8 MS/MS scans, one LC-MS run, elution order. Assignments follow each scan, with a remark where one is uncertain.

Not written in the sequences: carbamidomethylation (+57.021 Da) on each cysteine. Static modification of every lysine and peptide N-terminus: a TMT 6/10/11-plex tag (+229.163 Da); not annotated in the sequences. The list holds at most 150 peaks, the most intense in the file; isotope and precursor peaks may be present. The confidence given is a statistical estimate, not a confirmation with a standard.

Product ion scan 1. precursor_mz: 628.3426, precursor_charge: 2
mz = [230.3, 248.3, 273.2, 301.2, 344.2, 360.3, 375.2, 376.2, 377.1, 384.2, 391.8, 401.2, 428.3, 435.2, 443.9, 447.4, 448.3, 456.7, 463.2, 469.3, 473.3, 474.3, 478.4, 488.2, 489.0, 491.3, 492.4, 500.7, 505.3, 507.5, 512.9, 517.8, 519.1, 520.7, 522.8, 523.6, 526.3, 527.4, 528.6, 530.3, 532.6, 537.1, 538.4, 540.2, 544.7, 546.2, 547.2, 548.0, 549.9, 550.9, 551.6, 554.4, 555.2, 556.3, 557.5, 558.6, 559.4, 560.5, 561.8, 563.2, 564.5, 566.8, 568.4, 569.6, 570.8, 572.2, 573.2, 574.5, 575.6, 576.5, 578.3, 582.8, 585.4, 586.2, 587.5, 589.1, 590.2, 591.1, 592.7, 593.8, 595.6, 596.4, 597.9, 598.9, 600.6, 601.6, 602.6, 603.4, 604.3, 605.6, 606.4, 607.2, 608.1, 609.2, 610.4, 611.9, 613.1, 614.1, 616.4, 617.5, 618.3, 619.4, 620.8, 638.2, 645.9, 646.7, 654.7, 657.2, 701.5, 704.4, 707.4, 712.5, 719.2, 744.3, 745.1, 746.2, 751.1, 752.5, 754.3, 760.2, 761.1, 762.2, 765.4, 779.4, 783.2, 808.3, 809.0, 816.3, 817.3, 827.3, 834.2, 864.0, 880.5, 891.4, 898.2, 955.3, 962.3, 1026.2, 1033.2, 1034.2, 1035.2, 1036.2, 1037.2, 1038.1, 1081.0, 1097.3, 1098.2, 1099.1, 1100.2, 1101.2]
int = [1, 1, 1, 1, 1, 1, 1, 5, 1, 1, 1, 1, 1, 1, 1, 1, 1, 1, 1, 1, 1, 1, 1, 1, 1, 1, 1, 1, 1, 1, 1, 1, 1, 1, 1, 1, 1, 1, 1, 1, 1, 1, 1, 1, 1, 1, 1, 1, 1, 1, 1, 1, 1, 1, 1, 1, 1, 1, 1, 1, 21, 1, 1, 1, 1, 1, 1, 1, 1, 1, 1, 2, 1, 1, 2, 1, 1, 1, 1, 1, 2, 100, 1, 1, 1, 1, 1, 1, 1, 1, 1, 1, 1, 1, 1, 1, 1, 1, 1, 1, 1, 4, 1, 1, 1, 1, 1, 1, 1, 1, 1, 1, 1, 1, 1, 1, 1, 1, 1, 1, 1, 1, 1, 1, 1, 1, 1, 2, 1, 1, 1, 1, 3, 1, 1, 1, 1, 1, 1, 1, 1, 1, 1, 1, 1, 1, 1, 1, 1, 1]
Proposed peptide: AM[+15.9949]GIM[+15.9949]DK - 60%
Annotation: 619.4 -> p-H2O++; 880.5 -> b6

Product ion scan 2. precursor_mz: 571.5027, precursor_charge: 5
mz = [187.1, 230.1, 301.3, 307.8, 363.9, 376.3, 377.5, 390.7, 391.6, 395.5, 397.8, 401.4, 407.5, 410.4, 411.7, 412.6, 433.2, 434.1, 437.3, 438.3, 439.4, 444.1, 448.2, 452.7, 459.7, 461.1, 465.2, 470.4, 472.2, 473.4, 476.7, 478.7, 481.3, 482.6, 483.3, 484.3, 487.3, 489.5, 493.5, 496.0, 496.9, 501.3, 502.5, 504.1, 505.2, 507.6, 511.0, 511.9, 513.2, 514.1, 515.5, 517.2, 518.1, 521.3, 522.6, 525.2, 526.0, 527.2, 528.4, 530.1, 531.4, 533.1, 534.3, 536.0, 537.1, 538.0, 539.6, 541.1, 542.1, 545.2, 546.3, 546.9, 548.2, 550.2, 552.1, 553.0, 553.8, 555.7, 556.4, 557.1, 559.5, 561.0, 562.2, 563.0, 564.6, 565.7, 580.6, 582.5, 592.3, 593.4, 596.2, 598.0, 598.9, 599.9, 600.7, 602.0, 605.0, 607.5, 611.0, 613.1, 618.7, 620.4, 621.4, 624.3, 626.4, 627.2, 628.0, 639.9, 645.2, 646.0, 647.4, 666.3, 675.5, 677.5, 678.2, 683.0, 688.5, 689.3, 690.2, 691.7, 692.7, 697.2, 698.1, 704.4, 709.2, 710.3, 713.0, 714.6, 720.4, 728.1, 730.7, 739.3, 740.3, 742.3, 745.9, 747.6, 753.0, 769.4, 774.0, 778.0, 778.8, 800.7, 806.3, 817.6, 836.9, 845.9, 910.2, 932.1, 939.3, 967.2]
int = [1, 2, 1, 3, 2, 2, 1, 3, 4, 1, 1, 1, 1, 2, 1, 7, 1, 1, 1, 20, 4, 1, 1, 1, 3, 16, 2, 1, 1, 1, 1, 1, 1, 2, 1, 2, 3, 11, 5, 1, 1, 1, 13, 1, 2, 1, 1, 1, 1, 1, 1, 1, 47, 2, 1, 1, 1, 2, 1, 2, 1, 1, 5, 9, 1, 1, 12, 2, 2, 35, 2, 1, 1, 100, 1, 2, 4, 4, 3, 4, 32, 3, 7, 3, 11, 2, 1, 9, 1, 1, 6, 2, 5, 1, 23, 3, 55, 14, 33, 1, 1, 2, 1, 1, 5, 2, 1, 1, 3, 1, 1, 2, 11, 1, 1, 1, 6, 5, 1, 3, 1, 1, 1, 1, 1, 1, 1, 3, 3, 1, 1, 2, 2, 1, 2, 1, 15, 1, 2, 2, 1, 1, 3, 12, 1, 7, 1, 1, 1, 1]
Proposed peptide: AHPCLRPEGEQEGEGGPPPRPK - 99%
Theoretical neutral mass: 2852.4757 Da
Matched intensity: 31%
Annotation: 410.4 -> a2; 438.3 -> b2; 439.4 -> b2 isotope; 461.1 -> y6++; 489.5 -> y7++; 502.5 -> b11+++; 518.1 -> y8++; 564.6 -> b13+++; 582.5 -> y9++; 607.5 -> b14+++; 611.0 -> y10++; 675.5 -> y11++; 753.0 -> b11++; 817.6 -> b12++

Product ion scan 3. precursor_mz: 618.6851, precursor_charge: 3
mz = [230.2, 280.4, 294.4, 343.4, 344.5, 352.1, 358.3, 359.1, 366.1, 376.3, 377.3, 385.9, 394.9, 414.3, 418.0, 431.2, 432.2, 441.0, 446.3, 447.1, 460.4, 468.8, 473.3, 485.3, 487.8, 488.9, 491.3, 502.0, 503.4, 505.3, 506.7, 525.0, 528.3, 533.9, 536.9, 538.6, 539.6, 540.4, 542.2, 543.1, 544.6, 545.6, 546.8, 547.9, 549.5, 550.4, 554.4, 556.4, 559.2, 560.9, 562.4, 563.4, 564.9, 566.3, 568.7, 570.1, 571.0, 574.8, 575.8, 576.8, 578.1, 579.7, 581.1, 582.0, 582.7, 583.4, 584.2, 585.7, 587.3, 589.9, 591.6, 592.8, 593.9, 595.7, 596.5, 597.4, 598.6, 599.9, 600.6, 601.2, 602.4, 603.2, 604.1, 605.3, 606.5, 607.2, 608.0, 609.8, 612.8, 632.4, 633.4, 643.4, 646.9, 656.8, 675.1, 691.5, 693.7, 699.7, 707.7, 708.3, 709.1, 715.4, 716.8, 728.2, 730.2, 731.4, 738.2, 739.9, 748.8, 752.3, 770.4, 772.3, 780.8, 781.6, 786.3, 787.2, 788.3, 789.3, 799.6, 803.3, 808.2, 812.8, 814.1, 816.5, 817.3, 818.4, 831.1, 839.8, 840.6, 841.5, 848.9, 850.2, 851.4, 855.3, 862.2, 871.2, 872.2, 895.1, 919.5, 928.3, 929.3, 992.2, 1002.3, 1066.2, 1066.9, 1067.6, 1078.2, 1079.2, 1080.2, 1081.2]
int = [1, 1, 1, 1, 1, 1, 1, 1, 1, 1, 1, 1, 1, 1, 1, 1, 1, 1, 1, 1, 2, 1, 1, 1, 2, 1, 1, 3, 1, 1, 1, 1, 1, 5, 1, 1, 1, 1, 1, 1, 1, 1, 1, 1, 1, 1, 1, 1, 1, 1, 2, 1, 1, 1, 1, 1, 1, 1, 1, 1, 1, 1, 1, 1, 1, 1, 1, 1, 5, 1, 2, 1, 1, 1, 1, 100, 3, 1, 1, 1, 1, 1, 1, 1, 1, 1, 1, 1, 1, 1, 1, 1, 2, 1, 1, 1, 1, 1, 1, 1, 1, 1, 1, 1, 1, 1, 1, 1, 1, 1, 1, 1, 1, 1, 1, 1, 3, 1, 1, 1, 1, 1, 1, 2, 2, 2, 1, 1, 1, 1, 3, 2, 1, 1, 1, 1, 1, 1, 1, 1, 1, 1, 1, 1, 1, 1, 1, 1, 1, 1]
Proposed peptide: KQFGM[+15.9949]PEGEK - 90%
Theoretical neutral mass: 1853.0326 Da
Matched intensity: 9%
Annotation: 533.9 -> b5++; 562.4 -> y3; 563.4 -> y3 isotope; 587.3 -> b1; 788.3 -> y5; 789.3 -> y5 isotope

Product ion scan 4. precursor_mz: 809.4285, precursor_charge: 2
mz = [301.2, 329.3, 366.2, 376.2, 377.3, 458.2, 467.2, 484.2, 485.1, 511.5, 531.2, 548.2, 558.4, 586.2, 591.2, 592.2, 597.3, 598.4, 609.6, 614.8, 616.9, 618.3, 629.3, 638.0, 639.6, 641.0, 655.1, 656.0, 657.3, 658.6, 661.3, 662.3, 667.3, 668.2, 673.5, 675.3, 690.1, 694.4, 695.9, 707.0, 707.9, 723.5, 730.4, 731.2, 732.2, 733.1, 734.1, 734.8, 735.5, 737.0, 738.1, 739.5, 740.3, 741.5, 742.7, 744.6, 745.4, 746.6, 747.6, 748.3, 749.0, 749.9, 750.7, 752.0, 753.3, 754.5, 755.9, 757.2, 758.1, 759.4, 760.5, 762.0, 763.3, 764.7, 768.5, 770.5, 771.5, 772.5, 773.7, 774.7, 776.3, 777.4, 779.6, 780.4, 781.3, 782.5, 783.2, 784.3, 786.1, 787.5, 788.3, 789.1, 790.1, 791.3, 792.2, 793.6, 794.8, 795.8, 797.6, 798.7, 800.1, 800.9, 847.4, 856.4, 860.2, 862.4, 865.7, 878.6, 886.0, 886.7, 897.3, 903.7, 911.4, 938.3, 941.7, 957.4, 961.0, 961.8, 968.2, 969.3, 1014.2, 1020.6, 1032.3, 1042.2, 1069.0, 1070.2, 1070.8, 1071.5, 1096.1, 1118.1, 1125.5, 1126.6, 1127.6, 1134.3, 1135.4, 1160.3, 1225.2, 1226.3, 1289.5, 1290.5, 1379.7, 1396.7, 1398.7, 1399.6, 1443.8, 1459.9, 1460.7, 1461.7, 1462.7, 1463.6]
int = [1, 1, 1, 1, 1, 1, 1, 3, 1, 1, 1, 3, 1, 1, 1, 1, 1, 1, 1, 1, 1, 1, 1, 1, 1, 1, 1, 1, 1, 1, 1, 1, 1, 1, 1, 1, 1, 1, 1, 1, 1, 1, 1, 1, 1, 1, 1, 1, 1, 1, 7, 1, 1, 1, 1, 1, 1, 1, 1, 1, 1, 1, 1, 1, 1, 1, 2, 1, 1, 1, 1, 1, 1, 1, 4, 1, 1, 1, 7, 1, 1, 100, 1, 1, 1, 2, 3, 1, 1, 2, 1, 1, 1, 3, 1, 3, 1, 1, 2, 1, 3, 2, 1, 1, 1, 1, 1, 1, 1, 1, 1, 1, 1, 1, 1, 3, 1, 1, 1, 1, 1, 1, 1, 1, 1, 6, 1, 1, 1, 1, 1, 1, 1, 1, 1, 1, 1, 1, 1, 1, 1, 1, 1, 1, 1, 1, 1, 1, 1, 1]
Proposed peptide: VEQATQAIPM[+15.9949]ER - 90%
Theoretical neutral mass: 1616.8395 Da
Matched intensity: 2%
Annotation: 548.2 -> y4; 957.4 -> b7

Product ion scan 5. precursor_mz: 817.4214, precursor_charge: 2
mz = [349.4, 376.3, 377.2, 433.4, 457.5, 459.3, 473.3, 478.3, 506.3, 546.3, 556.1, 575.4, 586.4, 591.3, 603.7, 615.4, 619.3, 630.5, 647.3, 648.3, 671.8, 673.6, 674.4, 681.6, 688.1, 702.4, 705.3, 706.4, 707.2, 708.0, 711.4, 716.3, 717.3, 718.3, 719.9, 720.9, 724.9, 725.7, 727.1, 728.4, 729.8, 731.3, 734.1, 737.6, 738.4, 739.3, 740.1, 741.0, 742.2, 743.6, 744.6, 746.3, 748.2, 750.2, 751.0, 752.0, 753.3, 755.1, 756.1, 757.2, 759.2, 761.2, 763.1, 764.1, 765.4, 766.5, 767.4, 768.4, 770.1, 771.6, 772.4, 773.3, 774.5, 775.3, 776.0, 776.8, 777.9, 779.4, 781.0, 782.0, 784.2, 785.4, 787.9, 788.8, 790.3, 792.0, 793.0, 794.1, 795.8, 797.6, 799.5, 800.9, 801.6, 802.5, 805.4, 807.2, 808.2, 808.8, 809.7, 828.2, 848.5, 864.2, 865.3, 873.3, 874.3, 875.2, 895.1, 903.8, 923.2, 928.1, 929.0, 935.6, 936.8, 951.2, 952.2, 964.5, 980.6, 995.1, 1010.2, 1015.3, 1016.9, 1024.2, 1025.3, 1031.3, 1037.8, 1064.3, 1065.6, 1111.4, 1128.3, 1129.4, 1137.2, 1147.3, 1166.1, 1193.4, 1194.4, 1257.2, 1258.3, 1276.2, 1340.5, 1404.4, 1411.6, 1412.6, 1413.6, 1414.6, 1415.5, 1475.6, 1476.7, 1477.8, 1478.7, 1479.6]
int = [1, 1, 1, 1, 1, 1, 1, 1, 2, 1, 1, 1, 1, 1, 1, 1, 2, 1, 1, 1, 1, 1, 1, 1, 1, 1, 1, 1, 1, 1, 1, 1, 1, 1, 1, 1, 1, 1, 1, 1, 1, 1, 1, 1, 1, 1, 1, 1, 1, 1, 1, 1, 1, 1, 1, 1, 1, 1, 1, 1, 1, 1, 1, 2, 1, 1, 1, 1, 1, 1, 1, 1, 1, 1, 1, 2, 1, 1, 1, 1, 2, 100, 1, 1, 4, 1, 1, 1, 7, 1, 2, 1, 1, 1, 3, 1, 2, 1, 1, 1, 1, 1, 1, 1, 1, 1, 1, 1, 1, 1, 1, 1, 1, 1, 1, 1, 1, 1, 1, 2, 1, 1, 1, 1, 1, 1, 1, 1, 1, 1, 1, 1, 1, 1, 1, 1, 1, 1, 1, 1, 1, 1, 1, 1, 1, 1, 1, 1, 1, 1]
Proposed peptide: FELSGCTSM[+15.9949]K - 90%
Theoretical neutral mass: 1632.8257 Da
Matched intensity: 1%
Annotation: 808.2 -> p-H2O++

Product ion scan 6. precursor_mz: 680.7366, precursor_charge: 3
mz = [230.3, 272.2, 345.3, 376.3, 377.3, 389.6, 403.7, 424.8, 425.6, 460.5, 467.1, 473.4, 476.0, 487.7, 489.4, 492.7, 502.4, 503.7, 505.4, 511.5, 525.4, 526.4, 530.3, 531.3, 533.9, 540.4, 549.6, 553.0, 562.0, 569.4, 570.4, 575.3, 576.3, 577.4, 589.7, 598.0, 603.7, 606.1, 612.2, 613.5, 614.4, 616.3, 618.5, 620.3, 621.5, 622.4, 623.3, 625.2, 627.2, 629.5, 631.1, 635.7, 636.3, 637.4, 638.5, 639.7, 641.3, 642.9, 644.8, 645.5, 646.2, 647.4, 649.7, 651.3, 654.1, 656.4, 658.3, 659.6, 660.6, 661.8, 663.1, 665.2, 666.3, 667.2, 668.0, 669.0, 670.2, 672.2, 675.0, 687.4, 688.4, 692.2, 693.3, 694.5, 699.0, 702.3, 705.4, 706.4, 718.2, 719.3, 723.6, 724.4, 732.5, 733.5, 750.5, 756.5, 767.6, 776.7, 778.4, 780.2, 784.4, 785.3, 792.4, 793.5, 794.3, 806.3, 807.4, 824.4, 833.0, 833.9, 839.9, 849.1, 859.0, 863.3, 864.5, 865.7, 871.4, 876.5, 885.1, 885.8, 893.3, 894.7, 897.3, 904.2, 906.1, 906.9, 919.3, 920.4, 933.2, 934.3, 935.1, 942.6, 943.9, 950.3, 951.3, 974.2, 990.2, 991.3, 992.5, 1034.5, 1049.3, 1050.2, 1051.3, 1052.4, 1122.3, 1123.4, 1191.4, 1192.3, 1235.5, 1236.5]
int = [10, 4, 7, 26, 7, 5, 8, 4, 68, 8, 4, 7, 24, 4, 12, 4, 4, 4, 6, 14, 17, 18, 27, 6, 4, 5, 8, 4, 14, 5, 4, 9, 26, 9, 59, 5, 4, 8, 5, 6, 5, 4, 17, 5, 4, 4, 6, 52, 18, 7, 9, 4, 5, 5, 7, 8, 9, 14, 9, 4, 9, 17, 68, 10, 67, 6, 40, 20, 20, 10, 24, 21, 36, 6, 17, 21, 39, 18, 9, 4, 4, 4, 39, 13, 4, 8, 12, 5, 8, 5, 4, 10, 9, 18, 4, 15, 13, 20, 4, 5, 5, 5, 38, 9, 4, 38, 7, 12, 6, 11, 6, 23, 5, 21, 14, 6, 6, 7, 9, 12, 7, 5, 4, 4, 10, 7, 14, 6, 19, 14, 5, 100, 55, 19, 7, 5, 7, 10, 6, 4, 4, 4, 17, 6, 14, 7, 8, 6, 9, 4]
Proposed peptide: KFDTVQASESLK - 99%
Theoretical neutral mass: 2039.1871 Da
Matched intensity: 25%
Annotation: 376.3 -> y1; 377.3 -> y1 isotope; 425.6 -> b3++; 476.0 -> b4++; 489.4 -> y2; 525.4 -> b5++; 576.3 -> y3; 577.4 -> y3 isotope; 589.7 -> b6++; 625.2 -> b7++; 654.1 -> y10++; 675.0 -> p-H2O+++; 705.4 -> y4; 767.6 -> b10-H2O++; 776.7 -> b10++; 792.4 -> y5; 793.5 -> y5 isotope; 863.3 -> y6

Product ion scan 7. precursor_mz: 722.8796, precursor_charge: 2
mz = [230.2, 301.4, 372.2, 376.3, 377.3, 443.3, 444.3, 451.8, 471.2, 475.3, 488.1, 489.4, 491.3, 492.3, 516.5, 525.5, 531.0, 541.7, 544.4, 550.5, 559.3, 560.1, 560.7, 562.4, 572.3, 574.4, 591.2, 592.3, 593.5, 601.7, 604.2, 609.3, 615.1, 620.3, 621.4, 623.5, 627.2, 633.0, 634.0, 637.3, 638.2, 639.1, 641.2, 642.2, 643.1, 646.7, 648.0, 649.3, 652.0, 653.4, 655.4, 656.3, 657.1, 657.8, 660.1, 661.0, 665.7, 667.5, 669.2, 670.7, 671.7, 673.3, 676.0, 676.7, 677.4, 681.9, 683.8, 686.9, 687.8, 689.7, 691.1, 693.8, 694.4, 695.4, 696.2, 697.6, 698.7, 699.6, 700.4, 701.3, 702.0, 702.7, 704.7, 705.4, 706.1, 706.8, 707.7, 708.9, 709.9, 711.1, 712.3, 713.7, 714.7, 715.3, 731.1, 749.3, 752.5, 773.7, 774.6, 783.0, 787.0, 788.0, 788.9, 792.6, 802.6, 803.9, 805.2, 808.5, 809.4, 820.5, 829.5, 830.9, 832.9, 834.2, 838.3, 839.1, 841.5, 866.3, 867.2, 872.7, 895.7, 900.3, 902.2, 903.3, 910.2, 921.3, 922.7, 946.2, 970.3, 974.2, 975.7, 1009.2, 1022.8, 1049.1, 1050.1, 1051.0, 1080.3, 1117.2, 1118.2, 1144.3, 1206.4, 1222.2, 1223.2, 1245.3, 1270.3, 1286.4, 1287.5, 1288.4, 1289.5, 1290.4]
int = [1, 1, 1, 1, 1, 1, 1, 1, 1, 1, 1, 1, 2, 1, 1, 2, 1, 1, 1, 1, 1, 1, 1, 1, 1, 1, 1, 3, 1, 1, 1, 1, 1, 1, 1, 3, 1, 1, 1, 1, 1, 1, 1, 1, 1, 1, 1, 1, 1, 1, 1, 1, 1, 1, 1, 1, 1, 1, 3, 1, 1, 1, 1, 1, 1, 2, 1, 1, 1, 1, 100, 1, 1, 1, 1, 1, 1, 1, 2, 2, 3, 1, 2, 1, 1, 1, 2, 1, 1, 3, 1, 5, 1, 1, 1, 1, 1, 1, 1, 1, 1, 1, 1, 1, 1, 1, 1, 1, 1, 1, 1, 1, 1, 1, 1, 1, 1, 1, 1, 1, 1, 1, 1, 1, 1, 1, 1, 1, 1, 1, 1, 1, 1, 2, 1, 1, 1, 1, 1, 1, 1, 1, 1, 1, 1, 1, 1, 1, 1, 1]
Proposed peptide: AAVTM[+15.9949]FSSVMR - 45%; else AAVTMFSSVM[+15.9949]R - 15%
Annotation under the best match: 713.7 -> p-H2O++

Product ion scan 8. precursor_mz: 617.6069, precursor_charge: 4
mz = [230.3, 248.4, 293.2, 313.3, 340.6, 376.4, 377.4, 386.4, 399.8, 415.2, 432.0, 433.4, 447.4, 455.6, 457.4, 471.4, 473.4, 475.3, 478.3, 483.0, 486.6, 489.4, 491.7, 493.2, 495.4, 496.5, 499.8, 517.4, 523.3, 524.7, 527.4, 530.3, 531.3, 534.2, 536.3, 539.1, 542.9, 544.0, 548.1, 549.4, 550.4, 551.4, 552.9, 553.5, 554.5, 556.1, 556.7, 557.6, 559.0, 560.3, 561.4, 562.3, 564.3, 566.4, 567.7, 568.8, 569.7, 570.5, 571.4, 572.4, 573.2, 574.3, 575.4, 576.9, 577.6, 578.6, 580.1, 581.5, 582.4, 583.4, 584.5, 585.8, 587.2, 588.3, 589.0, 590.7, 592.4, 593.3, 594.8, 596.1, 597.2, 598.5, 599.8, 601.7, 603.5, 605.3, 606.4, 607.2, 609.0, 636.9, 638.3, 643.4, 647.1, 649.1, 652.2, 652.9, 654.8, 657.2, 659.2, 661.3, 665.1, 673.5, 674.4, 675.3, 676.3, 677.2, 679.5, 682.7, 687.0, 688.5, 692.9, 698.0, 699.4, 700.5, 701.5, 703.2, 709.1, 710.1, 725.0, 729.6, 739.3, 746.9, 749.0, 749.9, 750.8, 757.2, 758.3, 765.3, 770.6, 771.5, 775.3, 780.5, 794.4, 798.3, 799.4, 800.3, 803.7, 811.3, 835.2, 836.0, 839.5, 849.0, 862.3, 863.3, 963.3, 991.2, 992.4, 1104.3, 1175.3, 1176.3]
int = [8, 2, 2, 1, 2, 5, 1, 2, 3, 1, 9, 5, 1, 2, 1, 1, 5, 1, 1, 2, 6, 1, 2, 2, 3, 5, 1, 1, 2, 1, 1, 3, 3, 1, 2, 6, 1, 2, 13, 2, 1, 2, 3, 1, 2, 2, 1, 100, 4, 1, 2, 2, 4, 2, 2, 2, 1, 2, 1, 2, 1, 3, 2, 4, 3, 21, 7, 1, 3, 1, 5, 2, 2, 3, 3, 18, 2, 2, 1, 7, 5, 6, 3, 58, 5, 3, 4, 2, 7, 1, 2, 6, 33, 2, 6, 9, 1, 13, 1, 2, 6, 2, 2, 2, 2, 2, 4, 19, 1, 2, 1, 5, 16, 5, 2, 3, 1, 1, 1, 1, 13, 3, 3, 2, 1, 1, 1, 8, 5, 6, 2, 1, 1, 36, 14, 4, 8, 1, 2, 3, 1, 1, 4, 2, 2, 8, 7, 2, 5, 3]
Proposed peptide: LAGLDYELAHKPGLVAGER - 99%
Theoretical neutral mass: 2466.4000 Da
Matched intensity: 42%
Annotation: 432.0 -> y4; 531.3 -> y5; 557.6 -> b11+++; 578.6 -> y9++; 590.7 -> y14+++; 647.1 -> y10++; 657.2 -> b10++; 682.7 -> y11++; 699.4 -> b5; 700.5 -> b5 isotope; 739.3 -> y12++; 798.3 -> y8; 799.4 -> y8 isotope; 862.3 -> b6; 863.3 -> b6 isotope; 991.2 -> b7

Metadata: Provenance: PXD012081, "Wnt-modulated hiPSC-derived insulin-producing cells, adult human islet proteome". Sample species: Homo sapiens. The sample: run type: fraction series; material: hiPSC-derived pancreatic endocrine cells and adult pancreatic islets (mixed in TMT pool); extract: basic pH reversed-phase peptide fraction. The protease used was trypsin. Mass spectrometer: Orbitrap Fusion. Fragmentation method: CID. Low-resolution MS/MS; allow 0.5 m/z on fragment masses.